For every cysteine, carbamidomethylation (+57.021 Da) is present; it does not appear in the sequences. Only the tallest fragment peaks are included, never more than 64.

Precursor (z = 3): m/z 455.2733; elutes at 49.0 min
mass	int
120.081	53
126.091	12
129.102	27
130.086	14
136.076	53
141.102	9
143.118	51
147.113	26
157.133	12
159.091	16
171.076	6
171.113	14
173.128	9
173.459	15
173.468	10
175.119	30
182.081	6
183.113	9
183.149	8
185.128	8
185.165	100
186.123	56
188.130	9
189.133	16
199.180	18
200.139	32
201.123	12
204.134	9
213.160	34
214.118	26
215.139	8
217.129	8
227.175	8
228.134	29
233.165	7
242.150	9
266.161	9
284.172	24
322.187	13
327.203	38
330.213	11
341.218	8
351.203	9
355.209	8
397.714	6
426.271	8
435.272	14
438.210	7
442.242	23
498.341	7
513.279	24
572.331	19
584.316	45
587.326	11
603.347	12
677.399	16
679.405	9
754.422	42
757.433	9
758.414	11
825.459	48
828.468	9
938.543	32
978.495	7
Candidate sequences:
* VINVLAGIAASAHK	0.50
* VLNVLAGIAASAHK	0.50
Leucine and isoleucine cannot be told apart here.
Precursor neutral mass: 1362.798 Da
Ion assignments (top candidate): 129.102: y1-H2O; 130.086: y1-NH3; 147.113: y1; 185.165: a2; 213.160: b2; 242.150: internal LAG; 266.161: y2-H2O; 284.172: y2; 327.203: b3; 341.218: internal VLAG; 355.209: y3; 426.271: b4; 442.242: y4; 513.279: y5; 584.316: y6; 754.422: y8; 825.459: y9; 938.543: y10

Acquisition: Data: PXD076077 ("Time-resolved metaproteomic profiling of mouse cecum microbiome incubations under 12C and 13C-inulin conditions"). Cleaved with trypsin. Fragmentation was carried out by HCD, with Orbitrap Fusion as the instrument.